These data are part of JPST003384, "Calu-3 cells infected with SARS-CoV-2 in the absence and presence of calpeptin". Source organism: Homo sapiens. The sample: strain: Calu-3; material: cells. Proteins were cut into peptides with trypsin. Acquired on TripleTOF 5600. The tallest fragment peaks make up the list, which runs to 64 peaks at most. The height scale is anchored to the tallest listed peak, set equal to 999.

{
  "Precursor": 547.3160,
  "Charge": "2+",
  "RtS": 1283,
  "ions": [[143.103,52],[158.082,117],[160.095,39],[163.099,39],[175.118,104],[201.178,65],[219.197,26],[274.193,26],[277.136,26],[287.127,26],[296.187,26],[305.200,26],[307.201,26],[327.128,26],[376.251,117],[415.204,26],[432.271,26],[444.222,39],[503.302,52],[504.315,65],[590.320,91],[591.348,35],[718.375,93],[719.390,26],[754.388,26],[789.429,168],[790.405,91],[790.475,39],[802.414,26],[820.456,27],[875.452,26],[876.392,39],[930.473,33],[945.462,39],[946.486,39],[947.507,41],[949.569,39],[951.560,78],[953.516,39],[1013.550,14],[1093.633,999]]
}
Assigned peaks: [(175.118, "y1"), (274.193, "y2"), (503.302, "y5"), (590.320, "y6"), (718.375, "y7"), (376.251, "b1"), (504.315, "b2"), (591.348, "b3"), (719.390, "b5"), (820.456, "b6"), (1093.633, "parent")]
Peptide: (+304.21)-AQSAGTVR
Reliability: confident, 99%
Mods: an iTRAQ 8-plex tag on the N-terminus
Theoretical neutral mass: 1092.6194 Da
Intensity explained: 55%
Backbone bonds with an ion: 6 of 7
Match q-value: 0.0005
From protein: Calpastatin (CAST, P20810)